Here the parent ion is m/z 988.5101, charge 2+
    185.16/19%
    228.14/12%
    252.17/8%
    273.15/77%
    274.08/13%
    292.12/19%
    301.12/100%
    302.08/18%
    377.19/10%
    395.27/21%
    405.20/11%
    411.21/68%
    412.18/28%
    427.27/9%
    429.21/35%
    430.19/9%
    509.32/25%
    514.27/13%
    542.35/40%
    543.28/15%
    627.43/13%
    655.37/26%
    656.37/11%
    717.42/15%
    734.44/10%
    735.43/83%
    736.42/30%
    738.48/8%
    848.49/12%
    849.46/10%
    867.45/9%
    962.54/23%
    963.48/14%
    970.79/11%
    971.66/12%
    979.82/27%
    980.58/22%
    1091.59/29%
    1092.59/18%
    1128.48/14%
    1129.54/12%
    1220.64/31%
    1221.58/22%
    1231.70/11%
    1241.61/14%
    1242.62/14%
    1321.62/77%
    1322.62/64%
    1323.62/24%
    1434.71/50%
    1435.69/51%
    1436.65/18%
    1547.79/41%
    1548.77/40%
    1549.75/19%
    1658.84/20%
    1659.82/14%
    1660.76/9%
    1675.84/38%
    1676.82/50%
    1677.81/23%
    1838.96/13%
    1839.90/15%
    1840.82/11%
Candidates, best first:
- HYQLLTEENIPENPLR(+10): 0.99
PTMs: a heavy SILAC label on R16
Precursor mass error: +0.9 ppm
Bonds covered: 13 of 15
Source protein: Signal transducer and activator of transcription 2 (STAT2, P52630)
Precursor neutral mass: 1975.006 Da
Order not fixed by the main ion series: P11-E12, P14-L15
Peak labels:
185.16 → y1
273.15 → a2
301.12 → b2
377.19 → y3-H2O
395.27 → y3
411.21 → b3-H2O
429.21 → b3
430.19 → b3 isotope
509.32 → y4
514.27 → a4
542.35 → b4
543.28 → b4 isotope
627.43 → a5
655.37 → b5
656.37 → b5 isotope
717.42 → y6-H2O
734.44 → b12²⁺
735.43 → y6
736.42 → y6 isotope
738.48 → b6-H2O
848.49 → y7
867.45 → b7-H2O
962.54 → y8
963.48 → y8 isotope
979.82 → parent-H2O²⁺
1091.59 → y9
1092.59 → y9 isotope
1128.48 → b9
1129.54 → b9 isotope
1220.64 → y10
1221.58 → y10 isotope
1241.61 → b10
1242.62 → b10 isotope
1321.62 → y11
1322.62 → y11 isotope
1434.71 → y12
1435.69 → y12 isotope
1547.79 → y13
1548.77 → y13 isotope
1658.84 → y14-NH3
1659.82 → y14-NH3 isotope
1675.84 → y14
1838.96 → y15
1839.90 → y15 isotope

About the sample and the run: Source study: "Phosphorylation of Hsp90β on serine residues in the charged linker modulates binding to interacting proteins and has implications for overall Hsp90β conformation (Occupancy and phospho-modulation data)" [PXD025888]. Source species: Homo sapiens. The experiment used Orbitrap Fusion as its mass spectrometer. Fragments were measured at unit resolution, so match them within 0.5 m/z.